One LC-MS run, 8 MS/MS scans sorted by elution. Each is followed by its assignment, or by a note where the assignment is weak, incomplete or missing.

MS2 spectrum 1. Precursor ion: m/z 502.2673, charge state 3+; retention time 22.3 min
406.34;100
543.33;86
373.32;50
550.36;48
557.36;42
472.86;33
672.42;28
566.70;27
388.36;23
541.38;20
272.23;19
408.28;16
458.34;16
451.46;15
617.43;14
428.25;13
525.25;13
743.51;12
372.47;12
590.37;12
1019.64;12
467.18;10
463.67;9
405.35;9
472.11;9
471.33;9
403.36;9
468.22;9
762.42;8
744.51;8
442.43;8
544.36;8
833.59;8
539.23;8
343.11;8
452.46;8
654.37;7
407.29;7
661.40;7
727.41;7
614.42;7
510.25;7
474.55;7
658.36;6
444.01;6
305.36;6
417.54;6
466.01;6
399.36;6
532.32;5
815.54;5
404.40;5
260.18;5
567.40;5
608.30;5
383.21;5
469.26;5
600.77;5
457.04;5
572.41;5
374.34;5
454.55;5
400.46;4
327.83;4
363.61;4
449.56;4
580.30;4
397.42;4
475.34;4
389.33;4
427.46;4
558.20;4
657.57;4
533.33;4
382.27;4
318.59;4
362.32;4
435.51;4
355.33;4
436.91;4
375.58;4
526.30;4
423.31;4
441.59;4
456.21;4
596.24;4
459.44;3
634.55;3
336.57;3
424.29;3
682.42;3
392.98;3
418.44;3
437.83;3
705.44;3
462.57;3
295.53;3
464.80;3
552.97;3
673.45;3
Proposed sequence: (+304.21)-VDALPEGTQDR, uncertain, 50%
Peaks accounted for: y2-H2O 272.23; y8 2+ 458.34; b3 590.37; y6 705.44

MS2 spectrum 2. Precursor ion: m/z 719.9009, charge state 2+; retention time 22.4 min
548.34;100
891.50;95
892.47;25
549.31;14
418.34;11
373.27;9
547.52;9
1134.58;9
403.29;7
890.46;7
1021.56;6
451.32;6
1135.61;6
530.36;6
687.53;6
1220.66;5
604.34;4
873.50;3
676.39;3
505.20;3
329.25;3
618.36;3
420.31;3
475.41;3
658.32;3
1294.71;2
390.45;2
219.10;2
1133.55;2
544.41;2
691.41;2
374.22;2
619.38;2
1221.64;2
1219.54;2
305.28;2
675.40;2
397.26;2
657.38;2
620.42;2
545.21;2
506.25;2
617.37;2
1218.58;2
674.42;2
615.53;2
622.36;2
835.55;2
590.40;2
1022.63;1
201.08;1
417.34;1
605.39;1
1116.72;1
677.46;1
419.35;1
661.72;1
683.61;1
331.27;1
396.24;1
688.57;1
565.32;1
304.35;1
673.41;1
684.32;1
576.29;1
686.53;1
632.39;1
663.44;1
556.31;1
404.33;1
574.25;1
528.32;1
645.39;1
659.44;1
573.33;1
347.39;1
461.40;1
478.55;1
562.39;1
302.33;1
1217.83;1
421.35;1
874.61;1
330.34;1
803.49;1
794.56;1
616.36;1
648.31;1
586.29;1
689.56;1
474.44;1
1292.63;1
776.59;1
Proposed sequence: (+304.21)-IGEDGDPK(+304.21), probable, 95%
PTMs: an iTRAQ 8-plex tag on the N-terminus and an iTRAQ 8-plex tag on K8
Bond coverage: 5 of 7
Order not shown by the fragments: D4-D6
Peaks accounted for: y2 548.34; b6 891.50; b6 isotope 892.47; y2 isotope 549.31; b1 418.34; y7 1021.56; y1 451.32; y2-H2O 530.36; b3 604.34; b6-H2O 873.50; b2 475.41; a1 390.45; a4 691.41; y7 isotope 1022.63; b3 isotope 605.39; b1 isotope 419.35; b6-H2O isotope 874.61

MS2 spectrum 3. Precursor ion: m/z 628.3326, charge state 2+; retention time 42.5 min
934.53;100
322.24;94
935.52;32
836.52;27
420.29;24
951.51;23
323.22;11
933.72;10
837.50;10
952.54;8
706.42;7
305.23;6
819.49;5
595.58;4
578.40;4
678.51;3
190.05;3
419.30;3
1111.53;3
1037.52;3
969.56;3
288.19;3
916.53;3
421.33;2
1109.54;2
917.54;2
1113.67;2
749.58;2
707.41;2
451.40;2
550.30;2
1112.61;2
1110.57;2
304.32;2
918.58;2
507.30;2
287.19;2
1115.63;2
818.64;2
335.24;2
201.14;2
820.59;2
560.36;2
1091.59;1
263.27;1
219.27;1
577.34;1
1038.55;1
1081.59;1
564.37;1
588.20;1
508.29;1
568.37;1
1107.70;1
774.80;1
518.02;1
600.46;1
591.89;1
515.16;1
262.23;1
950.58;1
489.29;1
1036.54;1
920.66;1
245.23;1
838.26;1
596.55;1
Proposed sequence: (+304.21)-DSAQLDFR, secure, 99%
PTMs: an iTRAQ 8-plex tag on the N-terminus
Bond coverage: 5 of 7
Order not shown by the fragments: L5-D6, F7-R8
Peaks accounted for: b6 934.53; y2 322.24; b6 isotope 935.52; y7 836.52; b1 420.29; y7 isotope 837.50; b4 706.42; y2-NH3 305.23; b3 578.40; b6-H2O 916.53; b1 isotope 421.33; y6 749.58; b4 isotope 707.41

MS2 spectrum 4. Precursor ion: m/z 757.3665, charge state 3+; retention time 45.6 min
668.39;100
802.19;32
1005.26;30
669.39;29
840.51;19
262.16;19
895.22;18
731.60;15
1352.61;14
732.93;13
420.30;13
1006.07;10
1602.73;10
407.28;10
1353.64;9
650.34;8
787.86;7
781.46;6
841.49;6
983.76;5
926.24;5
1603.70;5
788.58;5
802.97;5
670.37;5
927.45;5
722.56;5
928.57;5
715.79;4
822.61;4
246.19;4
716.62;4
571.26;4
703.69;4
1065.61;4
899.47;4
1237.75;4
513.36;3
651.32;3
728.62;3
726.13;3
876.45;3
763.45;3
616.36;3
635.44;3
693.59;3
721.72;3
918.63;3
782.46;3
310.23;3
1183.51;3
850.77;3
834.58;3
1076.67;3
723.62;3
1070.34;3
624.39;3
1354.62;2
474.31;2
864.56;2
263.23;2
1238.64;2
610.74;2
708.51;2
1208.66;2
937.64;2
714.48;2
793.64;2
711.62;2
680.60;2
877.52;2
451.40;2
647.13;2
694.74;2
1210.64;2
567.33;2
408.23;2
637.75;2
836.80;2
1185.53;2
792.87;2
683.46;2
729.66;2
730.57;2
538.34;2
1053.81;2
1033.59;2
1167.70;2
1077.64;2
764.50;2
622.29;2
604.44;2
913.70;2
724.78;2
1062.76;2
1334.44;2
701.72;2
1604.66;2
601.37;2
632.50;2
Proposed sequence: (+304.21)-DFGSEPQTADHLPPPDSR, secure, 99%
PTMs: an iTRAQ 8-plex tag on the N-terminus
Bond coverage: 13 of 17
Order not shown by the fragments: S4-E5, T8-A9, P15-D16, S17-R18
Peaks accounted for: y6 668.39; b12 2+ 802.19; b16 2+ 1005.26; y6 isotope 669.39; b5 840.51; y2 262.16; b10 1352.61; b1 420.30; b12 1602.73; b10 isotope 1353.64; y6-H2O 650.34; y7 781.46; b12 isotope 1603.70; y13 2+ 715.79; y5 571.26; b7 1065.61; b9 1237.75; y7-H2O 763.45; y8 918.63; y7 isotope 782.46; b3 624.39; y4 474.31; b9 isotope 1238.64; b6 937.64; b2 567.33; y9 1033.59; y7-H2O isotope 764.50

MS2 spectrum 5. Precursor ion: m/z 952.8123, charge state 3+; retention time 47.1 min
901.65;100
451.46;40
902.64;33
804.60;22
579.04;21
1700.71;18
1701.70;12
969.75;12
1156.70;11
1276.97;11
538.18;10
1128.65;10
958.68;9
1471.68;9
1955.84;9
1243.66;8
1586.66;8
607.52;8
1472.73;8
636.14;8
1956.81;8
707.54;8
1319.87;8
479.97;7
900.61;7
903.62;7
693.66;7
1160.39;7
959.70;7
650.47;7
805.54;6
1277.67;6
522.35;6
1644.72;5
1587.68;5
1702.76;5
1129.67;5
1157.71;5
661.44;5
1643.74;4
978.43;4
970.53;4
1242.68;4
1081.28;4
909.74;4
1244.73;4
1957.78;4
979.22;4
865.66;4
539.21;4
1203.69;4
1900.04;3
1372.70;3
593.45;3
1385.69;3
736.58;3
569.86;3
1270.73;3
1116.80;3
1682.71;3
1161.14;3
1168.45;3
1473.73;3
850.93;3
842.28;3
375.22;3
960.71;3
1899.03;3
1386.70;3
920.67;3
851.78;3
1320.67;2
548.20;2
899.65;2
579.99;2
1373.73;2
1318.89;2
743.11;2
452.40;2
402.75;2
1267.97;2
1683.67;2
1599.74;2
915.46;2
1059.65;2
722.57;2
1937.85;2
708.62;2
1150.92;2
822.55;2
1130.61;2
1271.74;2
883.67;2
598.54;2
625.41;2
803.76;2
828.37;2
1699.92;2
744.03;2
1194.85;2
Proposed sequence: (+42.01)-AM(+15.99)NYSAK(+304.21)DEVDGGPTGPPGGAAK(+304.21), secure, 99%
PTMs: acetylation on the N-terminus, oxidation on M2, an iTRAQ 8-plex tag on K7 and an iTRAQ 8-plex tag on K23
Bond coverage: 20 of 22
Order not shown by the fragments: A1-N3
Peaks accounted for: y7 901.65; y1 451.46; y7 isotope 902.64; y6 804.60; y10 2+ 579.04; b13 1700.71; b13 isotope 1701.70; b16-H2O 2+ 969.75; y10 1156.70; b4 538.18; b7 1128.65; y8 958.68; b10 1471.68; b16 1955.84; b8 1243.66; b11 1586.66; y11 2+ 607.52; b10 isotope 1472.73; y12 2+ 636.14; b16 isotope 1956.81; y5 707.54; y8 2+ 479.97; y13 2+ 693.66; y19 2+ 1160.39; y8 isotope 959.70; y4 650.47; y6 isotope 805.54; y2 522.35; b12 isotope 1644.72; b11 isotope 1587.68; b7 isotope 1129.67; y10 isotope 1157.71; b12 1643.74; b16 2+ 978.43; y17 2+ 1081.28; b8 isotope 1244.73; b4 isotope 539.21; b22 2+ 1203.69; b15 isotope 1900.04; b9 1372.70; y3 593.45; y13 1385.69; y12 1270.73; y18 2+ 1116.80; b13 2+ 850.93; b3 375.22; b15 1899.03; y13 isotope 1386.70; b14 2+ 899.65; b9 isotope 1373.73; y14 2+ 743.11; y1 isotope 452.40; y9 1059.65; y5 isotope 708.62; y12 isotope 1271.74

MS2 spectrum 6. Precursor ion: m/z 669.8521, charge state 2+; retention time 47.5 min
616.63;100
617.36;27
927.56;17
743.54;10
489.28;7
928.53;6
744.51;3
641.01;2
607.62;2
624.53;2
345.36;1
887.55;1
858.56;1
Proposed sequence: (+304.21)-LTPTNGEM(+15.99)R, uncertain, 60%
Peaks accounted for: b3 616.63

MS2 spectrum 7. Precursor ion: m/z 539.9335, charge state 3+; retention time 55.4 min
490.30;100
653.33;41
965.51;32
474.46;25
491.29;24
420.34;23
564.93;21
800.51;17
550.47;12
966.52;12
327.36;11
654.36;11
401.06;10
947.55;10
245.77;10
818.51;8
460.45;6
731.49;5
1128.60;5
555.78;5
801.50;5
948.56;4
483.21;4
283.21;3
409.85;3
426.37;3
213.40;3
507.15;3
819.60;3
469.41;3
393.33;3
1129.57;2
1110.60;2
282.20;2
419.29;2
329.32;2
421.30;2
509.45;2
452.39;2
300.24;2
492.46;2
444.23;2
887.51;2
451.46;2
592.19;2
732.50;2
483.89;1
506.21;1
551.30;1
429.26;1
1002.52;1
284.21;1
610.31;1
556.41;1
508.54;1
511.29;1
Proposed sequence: (+304.21)-DVPDSFYPAM(+15.99)R, secure, 99%
PTMs: an iTRAQ 8-plex tag on the N-terminus and oxidation on M10
Bond coverage: 8 of 10
Order not shown by the fragments: A9-R11
Peaks accounted for: y4 490.30; y5 653.33; b6 965.51; b6-H2O 2+ 474.46; y4 isotope 491.29; b1 420.34; b7 2+ 564.93; y6 or b5-H2O 800.51; y9 2+ 550.47; b6 isotope 966.52; y5 2+ 327.36; y5 isotope 654.36; y6 2+ or b5-H2O 2+ 401.06; b6-H2O 947.55; y4 2+ 245.77; b5 818.51; b4 731.49; b7 1128.60; b7-H2O 2+ 555.78; b6-H2O isotope 948.56; b6 2+ 483.21; b5 2+ 409.85; b5 isotope 819.60; y3 393.33; b7 isotope 1129.57; b7-H2O 1110.60; b1 isotope 421.30; y7 887.51; b4 isotope 732.50; y8 1002.52

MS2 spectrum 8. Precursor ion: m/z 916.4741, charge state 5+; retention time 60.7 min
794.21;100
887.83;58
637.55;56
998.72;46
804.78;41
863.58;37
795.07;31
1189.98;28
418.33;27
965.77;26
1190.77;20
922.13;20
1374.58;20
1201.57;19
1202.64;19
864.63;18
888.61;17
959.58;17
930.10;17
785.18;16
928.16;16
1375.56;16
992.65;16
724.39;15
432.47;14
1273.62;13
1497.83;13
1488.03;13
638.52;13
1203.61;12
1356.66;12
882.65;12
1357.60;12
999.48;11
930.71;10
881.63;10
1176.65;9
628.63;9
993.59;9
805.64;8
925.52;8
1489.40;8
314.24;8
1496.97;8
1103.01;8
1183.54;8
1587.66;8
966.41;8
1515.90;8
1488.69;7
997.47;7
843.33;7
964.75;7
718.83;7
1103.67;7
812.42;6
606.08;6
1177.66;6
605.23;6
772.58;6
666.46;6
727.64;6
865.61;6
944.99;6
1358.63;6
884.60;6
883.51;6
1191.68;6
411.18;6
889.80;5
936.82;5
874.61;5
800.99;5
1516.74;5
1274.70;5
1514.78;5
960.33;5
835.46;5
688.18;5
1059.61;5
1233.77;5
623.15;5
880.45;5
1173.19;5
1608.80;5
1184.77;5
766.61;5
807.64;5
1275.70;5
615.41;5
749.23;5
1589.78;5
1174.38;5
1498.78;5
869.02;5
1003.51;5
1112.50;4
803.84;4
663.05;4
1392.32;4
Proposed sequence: (+304.21)-IPQEPRPSPEGDPSPPPPPTPM(+15.99)SALVPDTPPDTPPAM(+15.99)K(+304.21), probable, 90%
PTMs: an iTRAQ 8-plex tag on the N-terminus, oxidation on M22, oxidation on M37 and an iTRAQ 8-plex tag on K38
Bond coverage: 11 of 37
Order not shown by the fragments: P2-E4, P5-D12, P13-T20, P21-V26, P27-D28, P31-D32, P35-K38
Peaks accounted for: y12 2+ 794.21; y9 2+ 637.55; b12 2+ 804.78; y5 863.58; b20 2+ 1189.98; b1 418.33; y10 1374.58; y5 isotope 864.63; y10 isotope 1375.56; y5 2+ 432.47; y9 1273.62; b26-H2O 2+ 1488.03; y10-H2O 1356.66; y10-H2O isotope 1357.60; y8 1176.65; b26 2+ 1496.97; y6 964.75; y8 isotope 1177.66; b4 772.58; y9 isotope 1274.70; y4 766.61; a3 615.41; b12-H2O 1589.78

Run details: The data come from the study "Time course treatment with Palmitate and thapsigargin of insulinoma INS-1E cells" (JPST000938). The origin of the sample is Rattus rattus. Sample conditions: material: INS-1E insulinoma cells; strain: INS-1E. Peptides were produced with trypsin as the protease. Mass spectrometer LTQ Orbitrap Velos, fragmentation CID. Fragment tolerance: 0.5 m/z.